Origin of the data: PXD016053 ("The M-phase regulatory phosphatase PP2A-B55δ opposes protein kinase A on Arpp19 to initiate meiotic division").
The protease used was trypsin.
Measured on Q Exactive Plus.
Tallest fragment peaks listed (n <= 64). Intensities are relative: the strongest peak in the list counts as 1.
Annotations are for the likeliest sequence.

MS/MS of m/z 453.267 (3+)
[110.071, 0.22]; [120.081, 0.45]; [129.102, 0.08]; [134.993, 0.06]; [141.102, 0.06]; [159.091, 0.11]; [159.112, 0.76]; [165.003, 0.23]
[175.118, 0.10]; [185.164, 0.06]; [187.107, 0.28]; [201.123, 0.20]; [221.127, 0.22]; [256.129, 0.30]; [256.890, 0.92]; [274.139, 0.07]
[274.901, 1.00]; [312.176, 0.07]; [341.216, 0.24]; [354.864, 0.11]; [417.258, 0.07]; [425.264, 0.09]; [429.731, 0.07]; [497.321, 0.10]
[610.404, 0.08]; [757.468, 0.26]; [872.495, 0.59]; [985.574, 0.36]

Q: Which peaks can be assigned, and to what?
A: 341.216 y3, 497.321 y4, 610.404 y5, 757.468 y6, 872.495 y7, 985.574 y8, 187.107 b2, 274.139 b3, 129.102 y1-H2O, 256.129 b3-H2O, 159.112 a2, 417.258 FLR internal, 120.081 imm F

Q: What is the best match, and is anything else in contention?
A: VSSVLDFLRPPK
Confidence in the match: 99%

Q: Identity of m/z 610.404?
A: The peak at m/z 610.404 is the ion y5, which here means the last 5 residues (LRPPK), charge 1+.

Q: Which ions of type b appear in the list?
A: b2 and b3.

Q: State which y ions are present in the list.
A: y3, y4, y5, y6, y7 and y8.